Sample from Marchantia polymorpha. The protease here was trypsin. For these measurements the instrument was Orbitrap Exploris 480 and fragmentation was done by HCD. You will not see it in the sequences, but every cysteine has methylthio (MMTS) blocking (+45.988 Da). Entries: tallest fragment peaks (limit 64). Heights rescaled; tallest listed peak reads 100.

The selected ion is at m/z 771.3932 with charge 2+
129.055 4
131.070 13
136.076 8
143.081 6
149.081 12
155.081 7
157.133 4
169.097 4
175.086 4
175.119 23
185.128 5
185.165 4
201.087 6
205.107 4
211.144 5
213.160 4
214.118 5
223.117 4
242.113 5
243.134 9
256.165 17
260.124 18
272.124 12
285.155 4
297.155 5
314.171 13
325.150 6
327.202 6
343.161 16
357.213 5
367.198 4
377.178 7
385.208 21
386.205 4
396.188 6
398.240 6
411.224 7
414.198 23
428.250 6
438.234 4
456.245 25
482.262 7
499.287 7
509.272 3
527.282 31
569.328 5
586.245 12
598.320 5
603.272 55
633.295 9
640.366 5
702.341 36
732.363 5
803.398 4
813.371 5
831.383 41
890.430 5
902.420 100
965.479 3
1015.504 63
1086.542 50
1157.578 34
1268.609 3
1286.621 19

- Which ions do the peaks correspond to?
  * 175.119 = y1 +R
* 377.178 = y3 +SD
* 603.272 = y5 +PE
* 702.341 = y6 +V
* 831.383 = y7 +E
* 902.420 = y8 +A
* 1015.504 = y9 +I
* 1086.542 = y10 +A
* 1157.578 = y11 +A
* 1286.621 = y12 +E
* 143.081 = b2 +AA
* 256.165 = b3 +I
* 385.208 = b4 +E
* 456.245 = b5 +A
* 527.282 = b6 +A
* 640.366 = b7 +I
* 586.245 = y5-NH3
* 813.371 = y7-H2O
* 1268.609 = y12-H2O
* 367.198 = b4-H2O
* 438.234 = b5-H2O
* 509.272 = b6-H2O
* 357.213 = a4
* 428.250 = a5
* 499.287 = a6
* 157.133 = internal AI-CO
* 185.128 = internal AI
* 201.087 = internal EA
* 243.134 = internal IE
* 272.124 = internal EAA
* 314.171 = internal AIE
* 327.202 = internal AAIA

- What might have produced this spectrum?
  1. AAIEAAIAEVPESDR [0.99]

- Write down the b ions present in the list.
  b2, b3, b4, b5, b6 and b7.

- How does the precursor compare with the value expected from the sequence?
  Calculated m/z: 771.3939; error: -0.9 ppm.

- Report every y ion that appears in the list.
  y1, y3, y5, y6, y7, y8, y9, y10, y11 and y12.

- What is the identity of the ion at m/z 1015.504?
  m/z 1015.504 is y9: the last 9 residues (IAEVPESDR), charge 1+.